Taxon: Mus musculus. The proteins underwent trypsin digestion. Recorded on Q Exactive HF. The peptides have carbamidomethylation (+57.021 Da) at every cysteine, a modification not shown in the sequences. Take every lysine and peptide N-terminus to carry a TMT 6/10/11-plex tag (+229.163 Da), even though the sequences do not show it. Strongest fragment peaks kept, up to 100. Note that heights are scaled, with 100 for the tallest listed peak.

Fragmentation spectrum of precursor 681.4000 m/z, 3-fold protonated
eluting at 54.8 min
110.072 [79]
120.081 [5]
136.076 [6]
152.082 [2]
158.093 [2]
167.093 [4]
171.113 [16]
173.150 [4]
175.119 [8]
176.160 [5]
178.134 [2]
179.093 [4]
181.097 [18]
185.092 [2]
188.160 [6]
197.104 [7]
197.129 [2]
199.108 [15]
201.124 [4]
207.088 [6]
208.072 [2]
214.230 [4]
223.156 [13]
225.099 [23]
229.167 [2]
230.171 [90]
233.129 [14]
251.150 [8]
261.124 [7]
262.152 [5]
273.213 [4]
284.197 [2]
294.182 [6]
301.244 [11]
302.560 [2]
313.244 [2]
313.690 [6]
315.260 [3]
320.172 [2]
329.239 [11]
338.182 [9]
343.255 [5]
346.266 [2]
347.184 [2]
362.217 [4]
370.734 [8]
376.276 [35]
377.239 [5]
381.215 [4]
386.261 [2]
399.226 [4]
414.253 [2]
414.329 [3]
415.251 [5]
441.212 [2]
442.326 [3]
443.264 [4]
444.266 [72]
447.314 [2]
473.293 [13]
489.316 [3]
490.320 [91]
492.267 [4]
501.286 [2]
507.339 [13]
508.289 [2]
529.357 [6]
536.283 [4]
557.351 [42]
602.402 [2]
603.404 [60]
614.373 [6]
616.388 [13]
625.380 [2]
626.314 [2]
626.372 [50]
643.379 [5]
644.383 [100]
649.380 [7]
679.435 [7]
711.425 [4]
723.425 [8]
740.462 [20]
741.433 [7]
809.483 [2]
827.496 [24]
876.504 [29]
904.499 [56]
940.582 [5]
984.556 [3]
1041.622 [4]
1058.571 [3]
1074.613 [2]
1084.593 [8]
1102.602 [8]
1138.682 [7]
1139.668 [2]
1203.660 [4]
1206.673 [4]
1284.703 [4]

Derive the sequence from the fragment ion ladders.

Precursor at m/z 681.4000 and 3+, hence neutral mass 2041.178 Da.

The y-ion series, read from the C-terminus, with a start of 19.018 (water plus a proton):
y1 376.276: +357.258 = K(+229.16)
y2 490.320: +114.044 = N
y3 603.404: +113.084 = L/I
y4 740.462: +137.058 = H
y5 827.496: +87.034 = S
y6 940.582: +113.086 = L/I
y7 1041.622: +101.040 = T
y8 1138.682: +97.060 = P
From the last y ion to the intact peptide (MH+): 903.50 = residues not identified by this step

From a start of one proton (1.007), the b ions read from the N-terminal end:
b1 329.239: +328.232 = V with the terminal +229.16
b2 444.266: +115.027 = D
b3 557.351: +113.085 = L/I
b4 644.383: +87.032 = S
b5 741.433: +97.050 = P
b6 904.499: +163.066 = Y
b8 1102.602: +198.103 = possibly P + T (order not shown)

Sequence matched: VDLSPYPTISHINK (theoretical mass 2041.161 Da). Note that the steps do not separate L from I.

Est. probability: 0.99
Peak assignments:
m/z 110.072: H immonium
m/z 136.076: Y immonium
m/z 171.113: internal-PT-CO
m/z 181.097: internal-PT-H2O
m/z 185.092: internal-SP
m/z 197.104: internal-SH-CO
m/z 199.108: internal-PT
m/z 201.124: internal-LS
m/z 207.088: internal-SH-H2O
m/z 223.156: internal-HI-CO
m/z 225.099: internal-SH
m/z 230.171: intact tag
m/z 233.129: internal-PY-CO
m/z 251.150: internal-HI
m/z 261.124: internal-PY
m/z 301.244: a_1
m/z 320.172: internal-ISH-H2O
m/z 329.239: b_1
m/z 338.182: internal-ISH
m/z 370.734: y_4 2+
m/z 376.276: y_1
m/z 399.226: internal-PTIS
m/z 414.253: y_5 2+
m/z 444.266: b_2
m/z 473.293: y_2-NH3
m/z 490.320: y_2
m/z 529.357: a_3
m/z 536.283: internal-PTISH
m/z 557.351: b_3
m/z 603.404: y_3
m/z 616.388: a_4
m/z 626.372: b_4-H2O
m/z 644.383: b_4
m/z 723.425: b_5-H2O
m/z 740.462: y_4
m/z 741.433: b_5
m/z 809.483: y_5-H2O
m/z 827.496: y_5
m/z 876.504: a_6
m/z 904.499: b_6
m/z 940.582: y_6
m/z 1041.622: y_7
m/z 1084.593: b_8-H2O
m/z 1102.602: b_8
m/z 1138.682: y_8
m/z 1284.703: b_10-H2O